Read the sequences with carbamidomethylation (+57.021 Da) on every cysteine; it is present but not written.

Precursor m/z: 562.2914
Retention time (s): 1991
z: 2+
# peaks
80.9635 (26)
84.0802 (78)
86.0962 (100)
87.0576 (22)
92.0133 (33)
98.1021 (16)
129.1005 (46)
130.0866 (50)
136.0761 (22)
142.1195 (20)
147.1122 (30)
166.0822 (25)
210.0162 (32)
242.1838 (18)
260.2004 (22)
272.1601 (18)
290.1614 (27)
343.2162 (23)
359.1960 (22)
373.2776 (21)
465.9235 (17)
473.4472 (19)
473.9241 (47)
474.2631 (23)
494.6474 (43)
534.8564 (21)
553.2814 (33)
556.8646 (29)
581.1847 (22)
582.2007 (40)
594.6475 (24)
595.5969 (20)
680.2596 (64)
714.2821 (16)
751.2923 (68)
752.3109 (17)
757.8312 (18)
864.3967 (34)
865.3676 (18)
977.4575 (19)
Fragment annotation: y1 147.1122, y2 260.2004, y3 373.2776, b5 680.2596, b6 751.2923, b7 864.3967, b8 977.4575, y1-H2O 129.1005, y1-NH3 130.0866, y2-H2O 242.1838, p-H2O^2+ 553.2814, immonium K-NH3 84.0802, immonium L/I 86.0962, immonium Y 136.0761
What it could be:
1. [+27.9949]-NYYNPALIK: probable
Mods: formylation on the N-terminus | Elemental formula: C53H78N12O15 | Theoretical neutral mass: 1122.5710 Da | Error: -2.4 ppm | Explained intensity: 49% | Backbone bonds with an ion: 4 of 8 | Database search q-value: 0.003 | Source protein: rRNA-processing protein FYV7 (L484_020470, W9SZQ0) | Observed mass: 1122.568 Da

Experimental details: Species of origin: Morus alba. The sample: material: suspension culture cells; extract: total protein, phenol extraction, tryptic digest; treatment: control (unelicited); time: 72 h. Proteolysis: trypsin. Run on 6550 iFunnel Q-TOF LC/MS, fragmented with CID.